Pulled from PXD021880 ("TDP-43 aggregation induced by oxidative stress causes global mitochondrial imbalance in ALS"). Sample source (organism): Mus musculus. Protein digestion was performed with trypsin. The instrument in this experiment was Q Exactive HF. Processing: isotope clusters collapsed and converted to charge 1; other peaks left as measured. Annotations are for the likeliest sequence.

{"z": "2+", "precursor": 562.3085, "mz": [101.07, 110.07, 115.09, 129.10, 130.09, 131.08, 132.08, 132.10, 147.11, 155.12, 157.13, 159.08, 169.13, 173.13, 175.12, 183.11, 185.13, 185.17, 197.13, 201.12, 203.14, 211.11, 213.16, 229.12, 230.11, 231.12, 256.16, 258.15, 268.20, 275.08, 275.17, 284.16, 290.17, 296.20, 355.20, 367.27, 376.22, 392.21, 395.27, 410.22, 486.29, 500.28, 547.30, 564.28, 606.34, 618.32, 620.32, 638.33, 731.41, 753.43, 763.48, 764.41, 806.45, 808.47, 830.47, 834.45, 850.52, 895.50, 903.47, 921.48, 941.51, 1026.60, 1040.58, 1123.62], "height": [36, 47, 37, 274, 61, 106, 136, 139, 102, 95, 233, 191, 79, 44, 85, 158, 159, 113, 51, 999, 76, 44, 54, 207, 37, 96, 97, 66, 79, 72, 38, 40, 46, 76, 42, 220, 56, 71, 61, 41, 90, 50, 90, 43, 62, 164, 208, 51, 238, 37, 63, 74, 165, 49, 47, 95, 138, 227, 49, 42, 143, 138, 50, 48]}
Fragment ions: 110.07 immonium H; 132.10 y1+; 185.13 y2-H2O+; 201.12 a2+; 203.14 y2+; 211.11 b2-H2O+; 229.12 b2+; 258.15 int. LSG; 284.16 int. PVS; 290.17 y3+; 355.20 int. PVSA; 410.22 int. SGKH; 486.29 y5+; 620.32 b6-H2O+; 638.33 b6+; 806.45 a8+; 808.47 y8+; 834.45 b8+; 895.50 y9+; 903.47 b9-H2O+; 921.48 b9+; 1123.62 precursor+
Likeliest peptide: DLSGKHPVSAL
Certainty: firm, 99%
Formula: C49H82N14O16
Monoisotopic mass: 1122.6033 Da
Intensity explained: 42%
Bond coverage: 6 of 10
Species: Mus musculus
Order not fixed by the main ion series: D1-L2, G4-H6, P7-V8